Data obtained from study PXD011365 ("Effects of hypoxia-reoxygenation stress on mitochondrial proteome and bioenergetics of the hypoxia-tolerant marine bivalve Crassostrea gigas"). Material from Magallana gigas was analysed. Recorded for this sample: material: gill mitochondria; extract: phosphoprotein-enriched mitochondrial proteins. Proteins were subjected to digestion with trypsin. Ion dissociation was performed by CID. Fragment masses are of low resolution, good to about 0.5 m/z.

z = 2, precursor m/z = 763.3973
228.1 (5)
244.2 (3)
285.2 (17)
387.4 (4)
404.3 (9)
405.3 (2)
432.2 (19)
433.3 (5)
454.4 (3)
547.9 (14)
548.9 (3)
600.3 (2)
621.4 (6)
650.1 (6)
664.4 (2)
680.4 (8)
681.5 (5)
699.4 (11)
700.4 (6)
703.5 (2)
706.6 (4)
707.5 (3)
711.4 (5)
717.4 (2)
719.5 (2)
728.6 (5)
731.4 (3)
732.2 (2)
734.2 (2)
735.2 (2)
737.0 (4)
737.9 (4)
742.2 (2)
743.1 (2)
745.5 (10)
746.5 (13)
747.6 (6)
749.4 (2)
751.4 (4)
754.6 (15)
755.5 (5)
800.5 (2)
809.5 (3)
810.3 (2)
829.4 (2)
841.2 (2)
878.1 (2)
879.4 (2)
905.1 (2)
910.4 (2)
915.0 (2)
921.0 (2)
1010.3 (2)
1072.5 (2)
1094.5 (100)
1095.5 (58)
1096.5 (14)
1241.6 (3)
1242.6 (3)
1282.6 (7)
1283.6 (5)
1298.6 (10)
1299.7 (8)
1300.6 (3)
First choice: NLGFPSTEPEPIPK - very high
Modified residues: none
Theoretical neutral mass: 1524.7824 Da
Bonds covered: 8 of 13
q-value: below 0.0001
Source protein: Uncharacterized protein (A0A8W8JFU7)
Precursor neutral mass: 1524.780 Da
Order not fixed by the main ion series: N1-L2, P5-S6, P9-E10, P11-I12, P13-K14
Assigned peaks:
228.1 (5) "b2"
244.2 (3) "y2"
285.2 (17) "b3"
387.4 (4) "none"
404.3 (9) "a4"
405.3 (2) "none"
432.2 (19) "b4"
433.3 (5) "b4 13C"
454.4 (3) "y4"
547.9 (14) "y10^2"
548.9 (3) "none"
600.3 (2) "none"
621.4 (6) "y11^2"
650.1 (6) "none"
664.4 (2) "none"
680.4 (8) "y6"
681.5 (5) "none"
699.4 (11) "b7-H2O"
700.4 (6) "none"
703.5 (2) "none"
706.6 (4) "none"
707.5 (3) "none"
711.4 (5) "none"
717.4 (2) "b7"
719.5 (2) "none"
728.6 (5) "none"
731.4 (3) "none"
732.2 (2) "none"
734.2 (2) "none"
735.2 (2) "none"
737.0 (4) "none"
737.9 (4) "none"
742.2 (2) "none"
743.1 (2) "none"
745.5 (10) "none"
746.5 (13) "none"
747.6 (6) "none"
749.4 (2) "none"
751.4 (4) "none"
754.6 (15) "precursor-H2O^2"
755.5 (5) "none"
800.5 (2) "none"
809.5 (3) "y7"
810.3 (2) "none"
829.4 (2) "b8-NH3"
841.2 (2) "none"
878.1 (2) "none"
879.4 (2) "none"
905.1 (2) "none"
910.4 (2) "y8"
915.0 (2) "none"
921.0 (2) "none"
1010.3 (2) "none"
1072.5 (2) "b10"
1094.5 (100) "y10"
1095.5 (58) "y10 13C"
1096.5 (14) "none"
1241.6 (3) "y11"
1242.6 (3) "y11 13C"
1282.6 (7) "b12"
1283.6 (5) "b12 13C"
1298.6 (10) "y12"
1299.7 (8) "y12 13C"
1300.6 (3) "none"